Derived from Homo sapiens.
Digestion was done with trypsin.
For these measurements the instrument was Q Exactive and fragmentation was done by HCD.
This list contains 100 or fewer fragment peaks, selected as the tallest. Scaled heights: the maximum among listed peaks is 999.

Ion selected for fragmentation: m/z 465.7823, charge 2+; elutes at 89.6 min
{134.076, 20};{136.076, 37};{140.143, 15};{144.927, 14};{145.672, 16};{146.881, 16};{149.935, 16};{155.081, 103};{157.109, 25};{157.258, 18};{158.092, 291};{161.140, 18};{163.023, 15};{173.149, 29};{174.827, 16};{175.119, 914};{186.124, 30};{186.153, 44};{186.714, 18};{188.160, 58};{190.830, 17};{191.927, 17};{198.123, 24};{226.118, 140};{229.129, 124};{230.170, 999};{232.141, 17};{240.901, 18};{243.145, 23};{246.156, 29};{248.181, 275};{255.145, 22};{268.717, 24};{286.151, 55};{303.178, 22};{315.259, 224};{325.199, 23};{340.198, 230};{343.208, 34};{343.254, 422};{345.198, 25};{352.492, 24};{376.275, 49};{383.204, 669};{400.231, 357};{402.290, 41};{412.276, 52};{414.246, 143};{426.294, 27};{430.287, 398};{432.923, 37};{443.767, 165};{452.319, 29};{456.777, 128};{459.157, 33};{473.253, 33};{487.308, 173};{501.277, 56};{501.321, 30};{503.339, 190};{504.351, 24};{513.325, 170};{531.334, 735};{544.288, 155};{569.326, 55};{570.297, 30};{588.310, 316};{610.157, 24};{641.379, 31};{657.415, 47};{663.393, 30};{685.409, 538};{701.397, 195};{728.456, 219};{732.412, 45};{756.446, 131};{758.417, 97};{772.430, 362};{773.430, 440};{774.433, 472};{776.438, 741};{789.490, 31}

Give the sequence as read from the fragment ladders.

Converting the precursor at m/z 465.7823 (2+) to neutral mass gives 929.550 Da.

y ladder (C-terminus first), start = water + proton (19.018):
y1 175.119: +156.101 = R
y2 246.156: +71.037 = A
y3 303.178: +57.022 = G
y4 400.231: +97.053 = P
y5 501.277: +101.046 = T
y6 588.310: +87.033 = S
Remainder from the last y ion to MH+: 342.25 = L/I with the terminal +229.16

b ladder, read from the N-terminal end, beginning with a proton (1.007):
b1 343.254: +342.247 = L/I with the terminal +229.16
b2 430.287: +87.033 = S
b3 531.334: +101.047 = T
b5 685.409: +154.075 = maybe G + P; order not shown
b6 756.446: +71.037 = A
Final b -> MH+ less water: 156.10 = R

The matching sequence is (tmt)-LSTPGAR, which has a calculated mass of 929.550 Da. The masses do not tell L from I, so that choice is not read from the ladders.

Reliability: 0.99
Annotated peaks: int. PG at 155.081, y1-H2O at 157.109, y1-NH3 at 158.092, y1 at 175.119, int. PGA at 226.118, y2-NH3 at 229.129, tag ion at 230.170, y2 at 246.156, y3-NH3 at 286.151, y3 at 303.178, a1 at 315.259, b1 at 343.254, y4-NH3 at 383.204, y4 at 400.231, a2 at 402.290, b2-H2O at 412.276, b2 at 430.287, p-H2O²⁺ at 456.777, y5 at 501.277, a3 at 503.339, b3-H2O at 513.325, b3 at 531.334, y6-H2O at 570.297, y6 at 588.310, a5 at 657.415, b5 at 685.409, a6 at 728.456, b6 at 756.446